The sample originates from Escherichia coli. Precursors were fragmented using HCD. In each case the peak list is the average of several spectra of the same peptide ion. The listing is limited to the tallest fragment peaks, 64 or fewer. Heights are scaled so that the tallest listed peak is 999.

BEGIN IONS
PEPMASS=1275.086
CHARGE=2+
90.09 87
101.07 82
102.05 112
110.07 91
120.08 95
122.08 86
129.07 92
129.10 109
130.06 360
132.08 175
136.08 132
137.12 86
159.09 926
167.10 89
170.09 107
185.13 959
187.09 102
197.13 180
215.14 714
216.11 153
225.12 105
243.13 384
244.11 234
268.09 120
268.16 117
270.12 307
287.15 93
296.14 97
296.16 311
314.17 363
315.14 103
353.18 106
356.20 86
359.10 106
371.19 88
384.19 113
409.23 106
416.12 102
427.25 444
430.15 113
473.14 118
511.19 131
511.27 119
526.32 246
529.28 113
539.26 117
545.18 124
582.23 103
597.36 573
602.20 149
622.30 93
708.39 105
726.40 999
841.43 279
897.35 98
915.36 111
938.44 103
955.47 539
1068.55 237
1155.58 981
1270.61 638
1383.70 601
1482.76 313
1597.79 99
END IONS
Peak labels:
159.09 imm W
215.14 a2
243.13 b2
314.17 b3
296.16 b3-H2O
539.26 b5-H2O
430.15 int NDEA
102.05 a1
353.18 b4-H2O
225.12 b2-H2O
315.14 int AGW
371.19 b4
Interpretation: ELAGWM(+57.02)C(+57.02)DVLDSINDEAVIER(+57.02)
Estimated confidence: 50%